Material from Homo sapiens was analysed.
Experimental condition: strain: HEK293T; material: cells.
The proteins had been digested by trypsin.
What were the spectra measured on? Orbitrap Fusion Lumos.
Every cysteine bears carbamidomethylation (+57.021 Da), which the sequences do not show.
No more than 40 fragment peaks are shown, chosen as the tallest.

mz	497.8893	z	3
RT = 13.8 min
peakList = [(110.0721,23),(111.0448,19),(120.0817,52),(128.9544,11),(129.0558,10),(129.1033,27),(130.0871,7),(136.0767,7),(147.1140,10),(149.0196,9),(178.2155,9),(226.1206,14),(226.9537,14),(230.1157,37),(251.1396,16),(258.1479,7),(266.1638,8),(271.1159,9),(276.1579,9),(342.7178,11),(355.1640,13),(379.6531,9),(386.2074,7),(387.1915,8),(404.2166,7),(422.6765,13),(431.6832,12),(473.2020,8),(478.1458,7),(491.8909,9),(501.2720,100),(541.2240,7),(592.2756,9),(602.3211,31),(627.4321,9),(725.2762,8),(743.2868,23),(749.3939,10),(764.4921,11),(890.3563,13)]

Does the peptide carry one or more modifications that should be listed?
No, none to report.

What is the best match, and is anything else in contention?
1. KHCDDSFTPQEK (secure, 99%)

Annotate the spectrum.
501.2720  y4
120.0817  imm F
602.3211  y5
129.1033  y1-H2O
110.0721  imm H
743.2868  b6
251.1396  y4^2
226.1206  internal PQ
890.3563  b7
355.1640  internal PQE
147.1140  y1
749.3939  y6
491.8909  prec-H2O^3
271.1159  b4^2
276.1579  y2
387.1915  y3-NH3
266.1638  b2
725.2762  b6-H2O
404.2166  y3
258.1479  y2-H2O
130.0871  y1-NH3
386.2074  y3-H2O
541.2240  b4